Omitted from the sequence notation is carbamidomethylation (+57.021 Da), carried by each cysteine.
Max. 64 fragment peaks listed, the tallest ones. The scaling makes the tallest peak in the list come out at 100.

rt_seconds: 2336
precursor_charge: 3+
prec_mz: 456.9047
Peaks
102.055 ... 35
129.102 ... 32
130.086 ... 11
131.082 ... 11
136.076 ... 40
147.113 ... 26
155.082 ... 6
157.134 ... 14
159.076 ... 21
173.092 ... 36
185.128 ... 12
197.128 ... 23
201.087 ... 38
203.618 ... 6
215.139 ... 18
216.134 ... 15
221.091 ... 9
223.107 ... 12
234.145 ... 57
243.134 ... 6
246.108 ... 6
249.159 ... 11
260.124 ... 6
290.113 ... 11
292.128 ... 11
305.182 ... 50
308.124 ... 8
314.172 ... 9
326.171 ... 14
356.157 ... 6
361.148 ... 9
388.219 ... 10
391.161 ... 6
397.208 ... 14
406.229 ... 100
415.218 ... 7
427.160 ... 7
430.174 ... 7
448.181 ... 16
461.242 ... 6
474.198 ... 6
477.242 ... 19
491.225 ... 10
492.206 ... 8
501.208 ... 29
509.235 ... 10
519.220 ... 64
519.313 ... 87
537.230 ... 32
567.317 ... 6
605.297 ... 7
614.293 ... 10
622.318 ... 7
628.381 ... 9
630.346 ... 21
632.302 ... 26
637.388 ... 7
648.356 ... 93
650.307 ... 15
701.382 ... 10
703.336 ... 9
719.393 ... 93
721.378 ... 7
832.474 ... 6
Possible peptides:
#1 TGSYGALAEITASK | 99%
Mods: none | Elemental formula: C59H97N15O22 | Error: -0.7 ppm | Explained intensity: 83% | From protein: Protein phosphatase 1 regulatory subunit 12A (PPP1R12A, O14974) | Species: Homo sapiens | Order taken from the database: T1-G2, Y4-A6
Explained peaks: imm E at 102.06, y1-H2O+ at 129.10, y1-NH3+ at 130.09, a2+ at 131.08, imm Y at 136.08, y1+ at 147.11, internal TA-H2O at 155.08, internal AL-CO at 157.13, b2+ at 159.08, internal TA at 173.09, internal AL at 185.13, internal IT-H2O at 197.13, internal AE at 201.09, y4++ at 203.62, internal IT at 215.14, y2-H2O+ at 216.13, internal YG at 221.09, y2+ at 234.15, internal EI at 243.13, b3+ at 246.11, internal TAS at 260.12, internal GSY-H2O at 290.11, internal YGA at 292.13, y3+ at 305.18, internal GSY at 308.12, internal LAE at 314.17, y4-H2O+ at 388.22, b4-H2O+ at 391.16, y4+ at 406.23, internal AEIT at 415.22, b5-H2O+ at 448.18, a6+ at 509.24, b6-H2O+ at 519.22, y5+ at 519.31, b6+ at 537.23, y6-H2O+ at 630.35, b7-H2O+ at 632.30, y6+ at 648.36, y7-H2O+ at 701.38, b8-H2O+ at 703.34, y7+ at 719.39, y8+ at 832.47

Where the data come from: In terms of species, the sample is from Homo sapiens. Cleavage enzyme: trypsin. For these spectra the fragmentation method was HCD.